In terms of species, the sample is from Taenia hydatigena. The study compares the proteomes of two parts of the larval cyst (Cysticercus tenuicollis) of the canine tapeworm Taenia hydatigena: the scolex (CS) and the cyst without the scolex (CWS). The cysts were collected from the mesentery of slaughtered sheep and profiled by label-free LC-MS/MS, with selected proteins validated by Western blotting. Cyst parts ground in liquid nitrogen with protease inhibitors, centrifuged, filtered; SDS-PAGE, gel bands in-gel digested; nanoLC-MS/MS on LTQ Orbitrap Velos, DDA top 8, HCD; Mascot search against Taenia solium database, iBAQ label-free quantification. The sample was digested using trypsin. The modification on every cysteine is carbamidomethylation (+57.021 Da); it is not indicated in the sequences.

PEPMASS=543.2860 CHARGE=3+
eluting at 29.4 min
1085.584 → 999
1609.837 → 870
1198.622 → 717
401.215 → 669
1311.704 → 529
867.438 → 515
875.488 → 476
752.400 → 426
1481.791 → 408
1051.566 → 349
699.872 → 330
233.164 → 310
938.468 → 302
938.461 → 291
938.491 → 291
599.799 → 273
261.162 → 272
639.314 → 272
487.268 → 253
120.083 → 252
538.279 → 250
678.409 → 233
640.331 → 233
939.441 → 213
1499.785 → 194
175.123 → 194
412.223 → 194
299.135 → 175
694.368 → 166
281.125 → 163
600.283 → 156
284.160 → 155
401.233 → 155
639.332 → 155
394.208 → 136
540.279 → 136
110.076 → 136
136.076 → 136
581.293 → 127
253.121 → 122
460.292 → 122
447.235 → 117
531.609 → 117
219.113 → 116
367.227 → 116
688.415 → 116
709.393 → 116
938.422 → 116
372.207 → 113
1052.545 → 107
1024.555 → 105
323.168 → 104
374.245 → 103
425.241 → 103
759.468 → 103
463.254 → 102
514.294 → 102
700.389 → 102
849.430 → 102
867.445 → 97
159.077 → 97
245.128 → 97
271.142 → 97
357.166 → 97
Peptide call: AGTSLFLADLTHPER
Reliability: very strong, 99%
Formula: C72H114N20O23
Calculated monoisotopic mass: 1626.8366 Da
Intensity explained: 32%
Cleavages seen: 9 of 14
Measured neutral mass: 1626.836 Da
Peak identities:
1085.584 → 999 [?]
1609.837 → 870 [?]
1198.622 → 717 [y10]
401.215 → 669 [y3]
1311.704 → 529 [y11]
867.438 → 515 [y7]
875.488 → 476 [?]
752.400 → 426 [y6]
1481.791 → 408 [?]
1051.566 → 349 [?]
699.872 → 330 [y12^2]
233.164 → 310 [?]
938.468 → 302 [y8]
938.461 → 291 [?]
938.491 → 291 [?]
599.799 → 273 [?]
261.162 → 272 [?]
639.314 → 272 [y5]
487.268 → 253 [?]
120.083 → 252 [immonium F]
538.279 → 250 [?]
678.409 → 233 [?]
640.331 → 233 [?]
939.441 → 213 [?]
1499.785 → 194 [y13]
175.123 → 194 [?]
412.223 → 194 [b5-H2O]
299.135 → 175 [b4-H2O]
694.368 → 166 [?]
281.125 → 163 [?]
600.283 → 156 [?]
284.160 → 155 [?]
401.233 → 155 [?]
639.332 → 155 [?]
394.208 → 136 [?]
540.279 → 136 [?]
110.076 → 136 [?]
136.076 → 136 [?]
581.293 → 127 [?]
253.121 → 122 [?]
460.292 → 122 [?]
447.235 → 117 [?]
531.609 → 117 [?]
219.113 → 116 [?]
367.227 → 116 [?]
688.415 → 116 [?]
709.393 → 116 [?]
938.422 → 116 [?]
372.207 → 113 [?]
1052.545 → 107 [?]
1024.555 → 105 [?]
323.168 → 104 [?]
374.245 → 103 [int(LFL)]
425.241 → 103 [?]
759.468 → 103 [?]
463.254 → 102 [?]
514.294 → 102 [?]
700.389 → 102 [?]
849.430 → 102 [?]
867.445 → 97 [?]
159.077 → 97 [?]
245.128 → 97 [?]
271.142 → 97 [?]
357.166 → 97 [?]